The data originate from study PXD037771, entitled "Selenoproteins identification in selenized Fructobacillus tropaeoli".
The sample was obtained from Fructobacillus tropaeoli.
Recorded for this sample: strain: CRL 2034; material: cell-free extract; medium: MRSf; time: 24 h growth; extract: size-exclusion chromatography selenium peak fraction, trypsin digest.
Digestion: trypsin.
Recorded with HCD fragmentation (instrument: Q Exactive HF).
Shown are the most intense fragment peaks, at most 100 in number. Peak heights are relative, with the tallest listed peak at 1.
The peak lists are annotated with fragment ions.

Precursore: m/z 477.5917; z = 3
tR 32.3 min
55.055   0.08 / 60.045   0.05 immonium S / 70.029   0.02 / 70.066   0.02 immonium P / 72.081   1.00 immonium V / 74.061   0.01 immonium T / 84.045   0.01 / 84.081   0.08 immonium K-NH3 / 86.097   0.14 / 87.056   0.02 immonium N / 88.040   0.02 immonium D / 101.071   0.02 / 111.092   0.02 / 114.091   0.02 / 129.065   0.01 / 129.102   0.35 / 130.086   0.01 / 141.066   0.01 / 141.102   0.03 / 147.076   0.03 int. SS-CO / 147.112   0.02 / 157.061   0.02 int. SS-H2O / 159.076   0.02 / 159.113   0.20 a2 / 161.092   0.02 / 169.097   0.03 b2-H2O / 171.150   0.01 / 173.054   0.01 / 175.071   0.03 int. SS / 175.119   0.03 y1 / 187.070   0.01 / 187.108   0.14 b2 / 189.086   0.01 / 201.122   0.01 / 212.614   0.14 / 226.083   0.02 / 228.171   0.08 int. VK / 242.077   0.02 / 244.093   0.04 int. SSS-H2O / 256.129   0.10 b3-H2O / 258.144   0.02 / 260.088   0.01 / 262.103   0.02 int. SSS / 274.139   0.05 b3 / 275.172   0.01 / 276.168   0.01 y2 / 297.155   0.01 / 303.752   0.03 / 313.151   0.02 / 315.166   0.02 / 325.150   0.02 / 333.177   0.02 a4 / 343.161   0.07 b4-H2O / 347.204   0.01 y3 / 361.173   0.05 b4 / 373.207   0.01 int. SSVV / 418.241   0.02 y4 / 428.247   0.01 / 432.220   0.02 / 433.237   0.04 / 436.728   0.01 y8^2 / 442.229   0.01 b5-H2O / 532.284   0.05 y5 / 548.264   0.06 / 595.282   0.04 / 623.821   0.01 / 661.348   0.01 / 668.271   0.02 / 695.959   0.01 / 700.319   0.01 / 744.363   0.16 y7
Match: VSSSVVKPDNAATR, very strong, 99%
Theoretical neutral mass: 1429.7525 Da
Precursor error: +0.5 ppm
Protein match: Large ribosomal subunit protein uL30 (rpmD, A0A3F3H087)
Position in protein: 31-44
Observed mass: 1429.753 Da
Residues the ladder does not order: V1-S2, P8-D9